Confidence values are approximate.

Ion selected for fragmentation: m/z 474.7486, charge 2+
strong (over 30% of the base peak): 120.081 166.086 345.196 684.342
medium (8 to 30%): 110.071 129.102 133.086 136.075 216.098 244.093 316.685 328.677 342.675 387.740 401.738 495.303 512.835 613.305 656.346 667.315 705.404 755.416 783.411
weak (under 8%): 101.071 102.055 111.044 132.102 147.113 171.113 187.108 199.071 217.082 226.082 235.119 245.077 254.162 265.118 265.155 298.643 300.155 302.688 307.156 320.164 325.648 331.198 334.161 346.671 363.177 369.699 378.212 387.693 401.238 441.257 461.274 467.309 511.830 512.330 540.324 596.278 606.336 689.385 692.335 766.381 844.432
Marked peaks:
b6	684.342
Imm-F	120.081
y1	166.086
b7	783.411
y6	705.404
a7	755.416
a6	656.346
b6++	342.675
b2	244.093
a2	216.098
b6-NH3	667.315
b5	613.305
Imm-E	102.055
b5-NH3	596.278
int VRNA	441.257
b5++	307.156
y5	606.336
b2-H2O	226.082
b7-NH3	766.381
b6-NH3++	334.161
y2	265.155
b5-NH3++	298.643
Shortlist:
* NEVRNAVF (99%)
Error: +0.2 ppm | Cleavages seen: 5 of 7 | Measured neutral mass: 947.483 Da | Order not fixed by the main ion series: N1-E2, R4-N5

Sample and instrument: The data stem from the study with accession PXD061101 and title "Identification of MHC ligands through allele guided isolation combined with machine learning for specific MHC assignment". Derived from Homo sapiens. Take into account that no protease digestion was applied to these peptides. Recorded with HCD fragmentation (instrument: Q Exactive).